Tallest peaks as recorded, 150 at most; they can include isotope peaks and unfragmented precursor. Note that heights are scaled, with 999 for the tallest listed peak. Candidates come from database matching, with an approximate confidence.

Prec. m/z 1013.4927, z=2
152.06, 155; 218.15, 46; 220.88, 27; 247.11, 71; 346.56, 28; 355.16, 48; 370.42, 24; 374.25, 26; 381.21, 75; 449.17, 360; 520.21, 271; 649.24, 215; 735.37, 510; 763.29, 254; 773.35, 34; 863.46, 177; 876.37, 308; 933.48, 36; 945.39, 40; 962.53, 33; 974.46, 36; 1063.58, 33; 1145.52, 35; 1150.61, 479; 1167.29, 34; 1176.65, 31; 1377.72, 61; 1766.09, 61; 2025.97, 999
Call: (+26)-YGSDAENISTVKPEQYAK [highly likely, 90%]
Modified residues: an acetaldehyde adduct on the N-terminus | Calculated monoisotopic mass: 2024.9691 Da | Precursor mass error: +0.9 ppm | Matched intensity: 89% | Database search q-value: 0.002 | From protein: 1-phosphatidylinositol-5-phosphate 4-kinase (ppk-2, Q9BL73) | Position in protein: 373-390 | Organism: Caenorhabditis elegans
Explained peaks: 218.15 [y2] | 381.21 [y3] | 735.37 [y6] | 863.46 [y7] | 962.53 [y8] | 1063.58 [y9] | 1150.61 [y10] | 1377.72 [y12] | 247.11 [b2] | 449.17 [b4] | 520.21 [b5] | 649.24 [b6] | 763.29 [b7] | 876.37 [b8] | 945.39 [b9-H2O] | 1145.52 [b11-H2O] | 2025.97 [precursor] | 355.16 [int(PEQ)]

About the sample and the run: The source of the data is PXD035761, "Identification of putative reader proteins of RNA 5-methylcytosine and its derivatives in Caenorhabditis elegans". The sample was sourced from Caenorhabditis elegans. Experimental condition: material: whole worm lysate, RNA bait pulldown; time: gravid adult; medium: NGM plates with E. coli HB101. Peptides were generated by digestion with trypsin. Instrument | Q Exactive. Charge deconvolution was applied to those fragments whose charge was readable.